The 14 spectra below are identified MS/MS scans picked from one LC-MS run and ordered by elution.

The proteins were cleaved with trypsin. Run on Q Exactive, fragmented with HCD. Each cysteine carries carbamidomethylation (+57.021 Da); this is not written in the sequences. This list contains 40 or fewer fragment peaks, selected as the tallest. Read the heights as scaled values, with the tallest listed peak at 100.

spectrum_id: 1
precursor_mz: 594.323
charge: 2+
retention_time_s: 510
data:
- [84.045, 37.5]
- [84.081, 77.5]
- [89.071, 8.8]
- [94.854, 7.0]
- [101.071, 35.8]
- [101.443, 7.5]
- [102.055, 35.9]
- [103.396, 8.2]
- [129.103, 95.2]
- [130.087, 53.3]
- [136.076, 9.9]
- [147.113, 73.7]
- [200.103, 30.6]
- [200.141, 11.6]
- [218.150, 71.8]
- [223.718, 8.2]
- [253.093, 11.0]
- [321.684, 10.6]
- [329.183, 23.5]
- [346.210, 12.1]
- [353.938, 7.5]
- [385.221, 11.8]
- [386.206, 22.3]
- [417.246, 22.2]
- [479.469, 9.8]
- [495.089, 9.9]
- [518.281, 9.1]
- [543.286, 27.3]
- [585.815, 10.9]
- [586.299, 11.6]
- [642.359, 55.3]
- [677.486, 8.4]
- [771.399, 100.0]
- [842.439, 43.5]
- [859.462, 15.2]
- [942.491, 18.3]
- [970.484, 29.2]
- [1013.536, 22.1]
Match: RVEASVEAQAK
Est. probability: 99%
Matched peaks:
| m/z | ion |
|---|---|
| 84.045 | imm. E-H2O |
| 84.081 | imm. K-NH3 |
| 101.071 | imm. Q |
| 102.055 | imm. E |
| 129.103 | y1-H2O |
| 130.087 | y1-NH3 |
| 147.113 | y1 |
| 200.103 | int. AQ |
| 200.141 | y2-H2O |
| 218.150 | y2 |
| 321.684 | b6^2 |
| 329.183 | y3-NH3 |
| 346.210 | y3 |
| 385.221 | b3 |
| 386.206 | b7^2 |
| 417.246 | y4 |
| 543.286 | b5 |
| 585.815 | precursor-NH3^2 |
| 642.359 | b6 |
| 771.399 | b7 |
| 842.439 | b8 |
| 1013.536 | y10-H2O |

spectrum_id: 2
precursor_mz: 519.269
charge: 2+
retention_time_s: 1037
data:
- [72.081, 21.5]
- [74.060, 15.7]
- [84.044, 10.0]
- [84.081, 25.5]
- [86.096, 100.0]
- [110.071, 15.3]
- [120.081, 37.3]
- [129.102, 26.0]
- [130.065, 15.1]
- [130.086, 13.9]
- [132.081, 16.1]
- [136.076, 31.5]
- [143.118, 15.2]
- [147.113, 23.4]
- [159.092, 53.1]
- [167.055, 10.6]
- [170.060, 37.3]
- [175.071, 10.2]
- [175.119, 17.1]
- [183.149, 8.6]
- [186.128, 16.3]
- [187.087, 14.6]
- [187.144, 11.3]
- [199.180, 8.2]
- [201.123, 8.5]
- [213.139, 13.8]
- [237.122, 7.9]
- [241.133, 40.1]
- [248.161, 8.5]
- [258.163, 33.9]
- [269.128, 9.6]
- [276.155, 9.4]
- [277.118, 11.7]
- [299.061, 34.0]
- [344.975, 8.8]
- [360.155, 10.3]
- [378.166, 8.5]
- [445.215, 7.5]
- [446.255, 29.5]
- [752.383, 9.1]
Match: WVFETVEK
Est. probability: 90%
Matched peaks:
| m/z | ion |
|---|---|
| 72.081 | imm. V |
| 74.060 | imm. T |
| 84.044 | imm. E-H2O |
| 84.081 | imm. K-NH3 |
| 120.081 | imm. F |
| 129.102 | y1-H2O |
| 130.086 | y1-NH3 |
| 147.113 | y1 |
| 159.092 | imm. W |
| 258.163 | a2 |
| 276.155 | y2 |
| 360.155 | int. FET-H2O |
| 378.166 | int. FET |
| 752.383 | y6 |

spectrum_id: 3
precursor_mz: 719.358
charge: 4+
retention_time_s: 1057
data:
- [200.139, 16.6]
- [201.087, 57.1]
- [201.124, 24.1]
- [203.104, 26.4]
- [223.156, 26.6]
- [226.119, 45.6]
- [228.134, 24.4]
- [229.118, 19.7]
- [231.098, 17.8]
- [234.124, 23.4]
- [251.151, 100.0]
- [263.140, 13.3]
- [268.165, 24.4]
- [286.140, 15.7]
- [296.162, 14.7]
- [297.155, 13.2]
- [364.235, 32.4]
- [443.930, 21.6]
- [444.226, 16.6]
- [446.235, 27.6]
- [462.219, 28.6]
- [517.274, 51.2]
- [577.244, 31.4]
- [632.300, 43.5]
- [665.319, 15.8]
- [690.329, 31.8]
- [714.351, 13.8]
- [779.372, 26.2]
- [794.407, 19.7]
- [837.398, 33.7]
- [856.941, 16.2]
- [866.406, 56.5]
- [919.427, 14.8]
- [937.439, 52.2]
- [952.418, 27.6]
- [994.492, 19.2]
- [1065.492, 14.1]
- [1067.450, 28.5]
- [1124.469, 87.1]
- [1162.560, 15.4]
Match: LHLDTGVVLHAAGQANDPQASFDAAAER
Est. probability: 90%
Matched peaks:
| m/z | ion |
|---|---|
| 201.087 | int. AE |
| 201.124 | int. LD-CO |
| 223.156 | a2 |
| 226.119 | int. PQ |
| 229.118 | int. LD |
| 251.151 | b2 |
| 297.155 | int. PQA |
| 364.235 | b3 |
| 446.235 | y4 |
| 517.274 | y5 |
| 632.300 | y6 |
| 779.372 | y7 |
| 856.941 | b17^2 |
| 866.406 | y8 |
| 919.427 | y9-H2O |
| 937.439 | y9 |
| 1065.492 | y10 |
| 1162.560 | y11 |

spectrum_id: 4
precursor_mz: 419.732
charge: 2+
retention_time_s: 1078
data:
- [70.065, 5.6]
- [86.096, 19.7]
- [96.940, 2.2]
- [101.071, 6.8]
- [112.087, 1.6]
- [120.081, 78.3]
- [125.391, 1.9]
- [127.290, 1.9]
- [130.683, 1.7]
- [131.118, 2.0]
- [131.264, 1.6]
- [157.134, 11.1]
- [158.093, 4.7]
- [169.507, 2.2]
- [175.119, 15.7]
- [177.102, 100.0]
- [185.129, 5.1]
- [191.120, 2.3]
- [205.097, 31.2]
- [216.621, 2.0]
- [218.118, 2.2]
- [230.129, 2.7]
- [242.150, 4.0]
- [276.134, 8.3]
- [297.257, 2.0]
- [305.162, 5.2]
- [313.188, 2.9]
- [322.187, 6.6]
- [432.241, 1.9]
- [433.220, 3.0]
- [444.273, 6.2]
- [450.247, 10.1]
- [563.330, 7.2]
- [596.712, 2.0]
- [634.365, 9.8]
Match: GFALQFR
Est. probability: 99%
Matched peaks:
| m/z | ion |
|---|---|
| 86.096 | imm. L/I |
| 101.071 | imm. Q |
| 112.087 | imm. R-NH3 |
| 120.081 | imm. F |
| 157.134 | int. AL-CO |
| 158.093 | y1-NH3 |
| 175.119 | y1 |
| 177.102 | a2 |
| 185.129 | int. AL |
| 205.097 | b2 |
| 242.150 | int. LQ |
| 276.134 | b3 |
| 305.162 | y2-NH3 |
| 313.188 | int. ALQ |
| 322.187 | y2 |
| 433.220 | y3-NH3 |
| 450.247 | y3 |
| 563.330 | y4 |
| 634.365 | y5 |

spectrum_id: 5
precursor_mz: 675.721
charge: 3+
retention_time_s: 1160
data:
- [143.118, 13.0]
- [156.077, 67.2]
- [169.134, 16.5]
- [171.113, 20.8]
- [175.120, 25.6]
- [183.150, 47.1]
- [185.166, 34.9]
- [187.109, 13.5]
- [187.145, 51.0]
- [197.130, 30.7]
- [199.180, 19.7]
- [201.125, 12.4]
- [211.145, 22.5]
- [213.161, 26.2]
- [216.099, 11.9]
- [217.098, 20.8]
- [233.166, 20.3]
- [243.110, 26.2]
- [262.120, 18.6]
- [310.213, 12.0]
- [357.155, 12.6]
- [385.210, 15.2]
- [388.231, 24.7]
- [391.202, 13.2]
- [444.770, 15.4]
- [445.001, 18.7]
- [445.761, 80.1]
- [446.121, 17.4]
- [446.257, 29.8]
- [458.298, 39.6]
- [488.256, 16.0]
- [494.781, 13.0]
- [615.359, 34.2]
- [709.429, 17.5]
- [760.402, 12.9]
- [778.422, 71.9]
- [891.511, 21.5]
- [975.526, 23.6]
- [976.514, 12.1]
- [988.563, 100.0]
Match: LGVDKPVISQPLYNIVNR
Est. probability: 99%
Matched peaks:
| m/z | ion |
|---|---|
| 143.118 | a2 |
| 171.113 | b2 |
| 175.120 | y1 |
| 310.213 | int. PVI |
| 385.210 | b4 |
| 388.231 | y3 |
| 446.257 | y7^2 |
| 494.781 | y8^2 |
| 615.359 | y5 |
| 709.429 | b7 |
| 778.422 | y6 |
| 891.511 | y7 |
| 988.563 | y8 |

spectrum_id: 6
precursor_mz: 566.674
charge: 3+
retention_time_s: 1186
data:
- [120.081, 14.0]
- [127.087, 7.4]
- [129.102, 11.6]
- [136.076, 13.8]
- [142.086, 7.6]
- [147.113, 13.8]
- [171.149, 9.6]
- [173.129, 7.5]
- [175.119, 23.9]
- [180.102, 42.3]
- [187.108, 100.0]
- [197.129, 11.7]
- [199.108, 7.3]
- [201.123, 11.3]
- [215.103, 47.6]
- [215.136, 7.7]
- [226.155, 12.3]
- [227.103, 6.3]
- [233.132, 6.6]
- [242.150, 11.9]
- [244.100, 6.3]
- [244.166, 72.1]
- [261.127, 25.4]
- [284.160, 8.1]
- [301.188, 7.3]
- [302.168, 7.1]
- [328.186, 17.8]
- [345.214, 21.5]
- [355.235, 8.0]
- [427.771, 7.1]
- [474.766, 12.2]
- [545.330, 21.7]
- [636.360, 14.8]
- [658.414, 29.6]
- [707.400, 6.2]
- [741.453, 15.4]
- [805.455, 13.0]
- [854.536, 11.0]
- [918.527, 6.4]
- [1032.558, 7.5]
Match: VVIQLLPEVAPGHVAR
Est. probability: 90%
Matched peaks:
| m/z | ion |
|---|---|
| 171.149 | a2 |
| 175.119 | y1 |
| 233.132 | y4-NH3^2 |
| 636.360 | y6 |
| 707.400 | y7 |
| 1032.558 | y10 |

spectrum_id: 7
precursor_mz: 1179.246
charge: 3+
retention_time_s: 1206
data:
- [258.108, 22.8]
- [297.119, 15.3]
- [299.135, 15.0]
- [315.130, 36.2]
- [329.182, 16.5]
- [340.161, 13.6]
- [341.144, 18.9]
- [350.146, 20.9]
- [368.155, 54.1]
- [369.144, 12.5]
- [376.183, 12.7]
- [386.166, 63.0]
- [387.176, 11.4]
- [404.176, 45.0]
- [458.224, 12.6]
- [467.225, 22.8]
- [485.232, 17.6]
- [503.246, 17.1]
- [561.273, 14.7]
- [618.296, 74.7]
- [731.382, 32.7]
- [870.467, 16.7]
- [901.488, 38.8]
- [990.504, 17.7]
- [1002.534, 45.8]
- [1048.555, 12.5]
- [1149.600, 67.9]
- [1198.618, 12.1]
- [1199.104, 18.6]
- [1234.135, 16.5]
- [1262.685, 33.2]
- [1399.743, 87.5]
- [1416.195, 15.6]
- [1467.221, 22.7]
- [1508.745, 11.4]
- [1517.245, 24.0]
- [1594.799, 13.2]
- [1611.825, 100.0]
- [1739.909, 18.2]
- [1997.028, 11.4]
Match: SSTGAVTTSNYANWVQEKPDHLFTGLIGGTNNR
Est. probability: 99%
Matched peaks:
| m/z | ion |
|---|---|
| 258.108 | b3-H2O |
| 315.130 | b4-H2O |
| 329.182 | int. TGAV |
| 350.146 | int. PDH |
| 376.183 | a5 |
| 386.166 | b5-H2O |
| 404.176 | b5 |
| 485.232 | b6-H2O |
| 503.246 | b6 |
| 561.273 | y5 |
| 618.296 | y6 |
| 731.382 | y7 |
| 870.467 | y16^2 |
| 901.488 | y9 |
| 990.504 | y18-NH3^2 |
| 1002.534 | y10 |
| 1048.555 | y19^2 |
| 1149.600 | y11 |
| 1198.618 | y21^2 |
| 1234.135 | y22^2 |
| 1262.685 | y12 |
| 1399.743 | y13 |
| 1416.195 | y25^2 |
| 1508.745 | y27-NH3^2 |
| 1517.245 | y27^2 |
| 1594.799 | y15-NH3 |
| 1611.825 | y15 |
| 1739.909 | y16 |
| 1997.028 | y18 |

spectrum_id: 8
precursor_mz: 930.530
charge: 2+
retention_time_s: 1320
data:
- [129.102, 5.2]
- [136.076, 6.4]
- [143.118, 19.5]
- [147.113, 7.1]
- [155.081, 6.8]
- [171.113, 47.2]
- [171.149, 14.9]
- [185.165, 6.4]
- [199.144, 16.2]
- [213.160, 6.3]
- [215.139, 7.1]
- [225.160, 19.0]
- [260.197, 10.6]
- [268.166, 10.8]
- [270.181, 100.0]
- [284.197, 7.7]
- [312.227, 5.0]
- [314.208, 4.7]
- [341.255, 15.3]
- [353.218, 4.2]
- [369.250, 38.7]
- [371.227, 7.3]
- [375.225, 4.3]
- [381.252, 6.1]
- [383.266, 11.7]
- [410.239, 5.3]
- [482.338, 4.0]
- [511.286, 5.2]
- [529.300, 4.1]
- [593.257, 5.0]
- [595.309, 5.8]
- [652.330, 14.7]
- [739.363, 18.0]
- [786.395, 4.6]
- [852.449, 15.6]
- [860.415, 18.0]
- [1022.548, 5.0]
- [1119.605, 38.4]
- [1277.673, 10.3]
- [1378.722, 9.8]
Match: AVVVITGTPGILSGGYDLK
Est. probability: 99%
Matched peaks:
| m/z | ion |
|---|---|
| 129.102 | y1-H2O |
| 136.076 | imm. Y |
| 143.118 | a2 |
| 147.113 | y1 |
| 155.081 | int. PG |
| 171.113 | b2 |
| 171.149 | int. VV-CO |
| 185.165 | int. VI-CO |
| 199.144 | int. VV |
| 213.160 | int. VI |
| 215.139 | int. IT |
| 260.197 | y2 |
| 268.166 | int. PGI |
| 270.181 | b3 |
| 284.197 | int. GIL |
| 312.227 | int. VVI |
| 314.208 | int. VIT |
| 341.255 | a4 |
| 369.250 | b4 |
| 371.227 | int. VITG |
| 375.225 | y3 |
| 381.252 | int. PGIL |
| 482.338 | b5 |
| 595.309 | y5 |
| 652.330 | y6 |
| 739.363 | y7 |
| 852.449 | y8 |
| 1022.548 | y10 |
| 1119.605 | y11 |
| 1277.673 | y13 |
| 1378.722 | y14 |

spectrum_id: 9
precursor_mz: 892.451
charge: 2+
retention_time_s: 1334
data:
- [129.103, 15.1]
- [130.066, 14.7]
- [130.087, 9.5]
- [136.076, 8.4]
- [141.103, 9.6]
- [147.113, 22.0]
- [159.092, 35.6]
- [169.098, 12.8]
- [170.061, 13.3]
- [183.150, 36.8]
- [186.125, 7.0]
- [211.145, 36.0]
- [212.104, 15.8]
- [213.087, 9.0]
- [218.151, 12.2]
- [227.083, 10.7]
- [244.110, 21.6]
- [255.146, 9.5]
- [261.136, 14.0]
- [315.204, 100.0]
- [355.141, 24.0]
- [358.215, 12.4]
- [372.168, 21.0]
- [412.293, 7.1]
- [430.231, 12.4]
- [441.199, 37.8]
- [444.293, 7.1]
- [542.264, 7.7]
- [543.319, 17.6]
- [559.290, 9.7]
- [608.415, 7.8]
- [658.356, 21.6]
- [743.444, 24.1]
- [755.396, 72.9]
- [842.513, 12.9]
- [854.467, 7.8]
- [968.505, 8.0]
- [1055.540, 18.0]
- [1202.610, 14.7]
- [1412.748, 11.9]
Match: WGQPLFSNVPDLDPAK
Est. probability: 99%
Matched peaks:
| m/z | ion |
|---|---|
| 129.103 | y1-H2O |
| 130.087 | y1-NH3 |
| 141.103 | int. PA-CO |
| 147.113 | y1 |
| 159.092 | imm. W |
| 169.098 | int. PA |
| 183.150 | int. PL-CO |
| 211.145 | int. PL |
| 213.087 | int. PD |
| 218.151 | y2 |
| 244.110 | b2 |
| 315.204 | y3 |
| 355.141 | b3-NH3 |
| 358.215 | int. PLF |
| 372.168 | b3 |
| 430.231 | y4 |
| 441.199 | int. PDLD |
| 543.319 | y5 |
| 559.290 | int. PLFSN |
| 658.356 | y12^2 |
| 755.396 | y7 |
| 854.467 | y8 |
| 968.505 | y9 |
| 1055.540 | y10 |
| 1202.610 | y11 |
| 1412.748 | y13 |

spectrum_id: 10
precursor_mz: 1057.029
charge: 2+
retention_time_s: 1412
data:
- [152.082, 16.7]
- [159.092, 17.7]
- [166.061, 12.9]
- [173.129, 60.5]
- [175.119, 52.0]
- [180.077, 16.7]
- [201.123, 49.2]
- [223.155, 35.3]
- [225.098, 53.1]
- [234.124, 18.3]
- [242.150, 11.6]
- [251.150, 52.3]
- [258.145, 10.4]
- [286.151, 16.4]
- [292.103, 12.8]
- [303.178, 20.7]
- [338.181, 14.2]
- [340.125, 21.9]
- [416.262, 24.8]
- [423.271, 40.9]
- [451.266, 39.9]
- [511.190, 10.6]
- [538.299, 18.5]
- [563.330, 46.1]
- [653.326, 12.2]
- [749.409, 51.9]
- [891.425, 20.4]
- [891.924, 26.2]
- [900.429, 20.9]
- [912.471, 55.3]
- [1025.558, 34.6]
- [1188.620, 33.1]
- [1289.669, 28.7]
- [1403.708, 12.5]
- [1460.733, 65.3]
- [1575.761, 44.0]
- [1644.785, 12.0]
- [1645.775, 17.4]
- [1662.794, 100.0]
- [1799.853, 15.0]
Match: SLLHSNGNTYLYWFLQR as its M+1 isotope
Est. probability: 90%
Matched peaks:
| m/z | ion |
|---|---|
| 159.092 | imm. W |
| 173.129 | a2 |
| 175.119 | y1 |
| 201.123 | b2 |
| 223.155 | int. LH-CO |
| 225.098 | int. HS |
| 242.150 | int. LQ |
| 251.150 | int. LH |
| 286.151 | y2-NH3 |
| 303.178 | y2 |
| 338.181 | int. LHS |
| 416.262 | y3 |
| 423.271 | a4 |
| 451.266 | b4 |
| 538.299 | b5 |
| 563.330 | y4 |
| 749.409 | y5 |
| 891.425 | y14-NH3^2 |
| 891.924 | y14-NH3^2 13C |
| 912.471 | y6 |
| 1025.558 | y7 |
| 1188.620 | y8 |
| 1289.669 | y9 |
| 1403.708 | y10 |
| 1460.733 | y11 |
| 1644.785 | y13-NH3 |
| 1645.775 | y13-NH3 13C |

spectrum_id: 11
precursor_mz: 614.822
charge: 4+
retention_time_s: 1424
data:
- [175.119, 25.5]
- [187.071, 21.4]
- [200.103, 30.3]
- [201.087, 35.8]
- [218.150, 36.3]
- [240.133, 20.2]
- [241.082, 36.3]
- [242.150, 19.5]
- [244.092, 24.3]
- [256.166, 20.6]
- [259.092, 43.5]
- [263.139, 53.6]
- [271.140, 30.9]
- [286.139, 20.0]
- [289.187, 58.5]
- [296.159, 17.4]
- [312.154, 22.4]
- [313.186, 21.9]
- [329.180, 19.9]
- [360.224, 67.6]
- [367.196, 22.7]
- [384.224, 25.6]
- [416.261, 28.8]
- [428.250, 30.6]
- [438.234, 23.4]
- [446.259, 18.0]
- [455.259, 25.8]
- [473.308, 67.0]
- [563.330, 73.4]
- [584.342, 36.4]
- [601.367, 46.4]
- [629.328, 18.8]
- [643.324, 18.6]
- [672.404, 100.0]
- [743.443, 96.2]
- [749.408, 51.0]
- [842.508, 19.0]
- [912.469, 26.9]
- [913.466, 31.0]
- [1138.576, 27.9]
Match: VGEGIEKPVDNFAEEVAAQLAAAK
Est. probability: 99%
Matched peaks:
| m/z | ion |
|---|---|
| 187.071 | int. GE |
| 200.103 | int. AQ |
| 201.087 | int. AE |
| 218.150 | y2 |
| 241.082 | int. EE-H2O |
| 242.150 | int. QL |
| 244.092 | int. GEG |
| 256.166 | int. LAA |
| 259.092 | int. EE |
| 271.140 | int. AAQ |
| 286.139 | b3 |
| 289.187 | y3 |
| 312.154 | int. PVD |
| 313.186 | int. AQL |
| 360.224 | y4 |
| 384.224 | int. AAQL |
| 428.250 | int. GIEK |
| 438.234 | b5-H2O |
| 455.259 | b9^2 |
| 473.308 | y5 |
| 584.342 | y6-NH3 |
| 601.367 | y6 |
| 643.324 | b12^2 |
| 672.404 | y7 |
| 743.443 | y8 |
| 842.508 | y9 |
| 1138.576 | b11 |

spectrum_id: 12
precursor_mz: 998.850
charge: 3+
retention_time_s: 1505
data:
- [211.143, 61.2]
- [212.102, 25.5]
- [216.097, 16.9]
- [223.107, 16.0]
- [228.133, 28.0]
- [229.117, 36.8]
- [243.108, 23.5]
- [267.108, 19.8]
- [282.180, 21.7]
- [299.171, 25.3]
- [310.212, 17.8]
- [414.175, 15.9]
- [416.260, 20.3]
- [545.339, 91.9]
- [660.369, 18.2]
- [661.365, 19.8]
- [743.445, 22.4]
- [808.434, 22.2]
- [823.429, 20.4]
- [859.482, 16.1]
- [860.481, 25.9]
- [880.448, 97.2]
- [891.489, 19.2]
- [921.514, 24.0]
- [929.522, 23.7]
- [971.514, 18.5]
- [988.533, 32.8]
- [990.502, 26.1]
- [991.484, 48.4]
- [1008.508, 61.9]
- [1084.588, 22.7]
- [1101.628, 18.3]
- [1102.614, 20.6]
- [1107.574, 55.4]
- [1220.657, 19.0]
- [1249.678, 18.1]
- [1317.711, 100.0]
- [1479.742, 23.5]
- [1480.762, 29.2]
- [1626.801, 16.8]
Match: YSTNQPIAIHEFLYPLVQGYDSVALR
Est. probability: 90%
Matched peaks:
| m/z | ion |
|---|---|
| 211.143 | int. PI |
| 216.097 | int. TN |
| 223.107 | a2 |
| 228.133 | int. VQ |
| 243.108 | int. NQ |
| 267.108 | int. HE |
| 282.180 | int. PIA |
| 310.212 | int. PLV |
| 414.175 | int. HEF |
| 545.339 | y5 |
| 660.369 | y6 |
| 661.365 | int. PIAIHE |
| 823.429 | y7 |
| 880.448 | y8 |
| 990.502 | y9-H2O |
| 991.484 | y9-NH3 |
| 1008.508 | y9 |
| 1107.574 | y10 |
| 1220.657 | y11 |
| 1317.711 | y12 |
| 1480.762 | y13 |

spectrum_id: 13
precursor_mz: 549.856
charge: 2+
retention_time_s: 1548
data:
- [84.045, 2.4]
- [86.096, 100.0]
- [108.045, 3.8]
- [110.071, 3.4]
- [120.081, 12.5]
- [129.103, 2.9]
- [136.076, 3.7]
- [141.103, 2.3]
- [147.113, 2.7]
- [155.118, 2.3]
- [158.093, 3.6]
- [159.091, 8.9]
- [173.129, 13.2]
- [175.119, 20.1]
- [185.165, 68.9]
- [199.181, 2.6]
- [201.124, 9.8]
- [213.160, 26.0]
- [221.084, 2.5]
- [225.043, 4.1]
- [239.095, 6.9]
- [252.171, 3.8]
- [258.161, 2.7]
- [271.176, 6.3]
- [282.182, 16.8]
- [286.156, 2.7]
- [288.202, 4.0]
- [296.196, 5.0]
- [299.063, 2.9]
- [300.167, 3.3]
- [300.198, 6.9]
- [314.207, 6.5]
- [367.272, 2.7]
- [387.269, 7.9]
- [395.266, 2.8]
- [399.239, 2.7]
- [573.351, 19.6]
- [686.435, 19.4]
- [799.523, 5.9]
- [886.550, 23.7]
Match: VLSIIWVLR
Est. probability: 99%
Matched peaks:
| m/z | ion |
|---|---|
| 86.096 | imm. L/I |
| 158.093 | y1-NH3 |
| 159.091 | imm. W |
| 173.129 | int. LS-CO |
| 175.119 | y1 |
| 185.165 | a2 |
| 201.124 | int. LS |
| 213.160 | b2 |
| 258.161 | int. WV-CO |
| 271.176 | y2-NH3 |
| 282.182 | b3-H2O |
| 286.156 | int. WV |
| 288.202 | y2 |
| 296.196 | int. LSI-H2O |
| 314.207 | int. LSI |
| 387.269 | y3 |
| 395.266 | b4-H2O |
| 399.239 | int. IWV |
| 573.351 | y4 |
| 686.435 | y5 |
| 799.523 | y6 |
| 886.550 | y7 |

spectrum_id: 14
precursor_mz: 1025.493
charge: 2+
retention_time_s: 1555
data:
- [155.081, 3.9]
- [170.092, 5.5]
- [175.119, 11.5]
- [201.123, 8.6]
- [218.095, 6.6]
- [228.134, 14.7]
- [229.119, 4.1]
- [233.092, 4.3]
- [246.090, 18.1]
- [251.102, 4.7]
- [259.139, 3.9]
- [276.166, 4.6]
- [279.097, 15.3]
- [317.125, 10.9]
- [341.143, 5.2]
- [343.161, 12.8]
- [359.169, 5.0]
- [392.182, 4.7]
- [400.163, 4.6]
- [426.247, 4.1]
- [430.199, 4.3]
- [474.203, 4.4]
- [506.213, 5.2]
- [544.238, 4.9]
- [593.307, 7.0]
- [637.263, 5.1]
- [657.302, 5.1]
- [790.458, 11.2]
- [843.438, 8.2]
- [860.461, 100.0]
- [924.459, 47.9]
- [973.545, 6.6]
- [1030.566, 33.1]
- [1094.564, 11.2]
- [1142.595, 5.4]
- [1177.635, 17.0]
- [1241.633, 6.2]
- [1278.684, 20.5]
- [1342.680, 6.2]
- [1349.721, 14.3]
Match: YDLNMATFGIPGLSFM(ox)TR
Est. probability: 99%
Matched peaks:
| m/z | ion |
|---|---|
| 175.119 | y1 |
| 251.102 | a2 |
| 259.139 | y2-NH3 |
| 276.166 | y2 |
| 279.097 | b2 |
| 317.125 | int. NMA |
| 343.161 | int. DLN |
| 392.182 | b3 |
| 474.203 | int. DLNM |
| 593.307 | y5-CH4SO |
| 637.263 | b5 |
| 657.302 | y5 |
| 860.461 | y8-CH4SO |
| 924.459 | y8 |
| 973.545 | y9-CH4SO |
| 1030.566 | y10-CH4SO |
| 1094.564 | y10 |
| 1177.635 | y11-CH4SO |
| 1241.633 | y11 |
| 1278.684 | y12-CH4SO |
| 1342.680 | y12 |
| 1349.721 | y13-CH4SO |